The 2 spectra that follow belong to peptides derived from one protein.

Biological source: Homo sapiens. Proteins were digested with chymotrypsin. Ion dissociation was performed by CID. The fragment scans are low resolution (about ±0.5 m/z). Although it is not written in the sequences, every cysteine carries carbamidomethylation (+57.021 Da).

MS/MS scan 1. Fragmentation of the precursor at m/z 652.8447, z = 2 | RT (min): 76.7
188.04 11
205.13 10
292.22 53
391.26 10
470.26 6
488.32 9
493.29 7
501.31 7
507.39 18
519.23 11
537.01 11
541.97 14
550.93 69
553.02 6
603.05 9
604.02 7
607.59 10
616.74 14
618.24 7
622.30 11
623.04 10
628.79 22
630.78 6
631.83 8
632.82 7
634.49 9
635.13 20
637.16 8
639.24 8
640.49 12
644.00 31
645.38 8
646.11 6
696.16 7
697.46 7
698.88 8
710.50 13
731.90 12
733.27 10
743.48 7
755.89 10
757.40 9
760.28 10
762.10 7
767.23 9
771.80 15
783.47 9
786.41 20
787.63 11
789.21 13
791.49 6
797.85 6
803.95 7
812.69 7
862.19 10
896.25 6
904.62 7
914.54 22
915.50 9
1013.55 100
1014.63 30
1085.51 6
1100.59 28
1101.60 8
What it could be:
- GFSPRQIQVSW	99%
Peak annotations:
391.26	y3 +VSW
519.23	y4 +Q
760.28	y6 +QI
1013.55	y8 +PR
786.41	b7
914.54	b8 +Q
501.31	y4-H2O
743.48	y6-NH3
645.38	a6
188.04	y1-NH3 or b2-NH3
205.13	y1 or b2
292.22	y2 or b3
507.39	y8 2+ or b9 2+
541.97	y9-H2O 2+ or b10-H2O 2+
550.93	y9 2+ or b10 2+
1100.59	y9 or b10
644.00	parent-H2O 2+
915.50	b8 isotope
1014.63	y8 isotope

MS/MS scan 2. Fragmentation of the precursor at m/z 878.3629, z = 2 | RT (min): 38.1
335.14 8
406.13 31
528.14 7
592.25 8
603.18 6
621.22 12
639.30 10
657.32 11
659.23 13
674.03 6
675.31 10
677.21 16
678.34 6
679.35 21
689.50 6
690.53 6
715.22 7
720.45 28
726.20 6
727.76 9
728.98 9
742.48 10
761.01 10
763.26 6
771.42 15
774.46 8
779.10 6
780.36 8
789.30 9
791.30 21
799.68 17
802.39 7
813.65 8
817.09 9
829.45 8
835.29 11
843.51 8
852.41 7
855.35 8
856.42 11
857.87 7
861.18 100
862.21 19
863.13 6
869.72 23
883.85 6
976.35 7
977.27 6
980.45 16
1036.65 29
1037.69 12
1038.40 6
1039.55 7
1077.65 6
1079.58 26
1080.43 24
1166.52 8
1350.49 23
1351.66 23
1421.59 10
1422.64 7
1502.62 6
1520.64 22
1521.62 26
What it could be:
- VSCENSPSDTSSVAVGC	99%
Peak annotations:
335.14	y3 +VGC
406.13	y4 +A
592.25	y6 +SV
679.35	y7 +S
780.36	y8 +T
1079.58	y11 +PSD
1166.52	y12 +S
677.21	b6
774.46	b7 +P
861.18	b8 +S
976.35	b9 +D
1350.49	b13
1421.59	b14 +A
1520.64	b15 +V
659.23	b6-H2O
1502.62	b15-H2O
678.34	b6 isotope
862.21	b8 isotope
1351.66	b13 isotope
1422.64	b14 isotope
1521.62	b15 isotope

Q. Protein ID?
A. Immunoglobulin heavy constant mu (IGHM, P01871).

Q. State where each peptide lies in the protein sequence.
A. VSCENSPSDTSSVAVGC (12-28), GFSPRQIQVSW (138-148).

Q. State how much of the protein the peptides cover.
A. Coverage 6% (28/474 residues).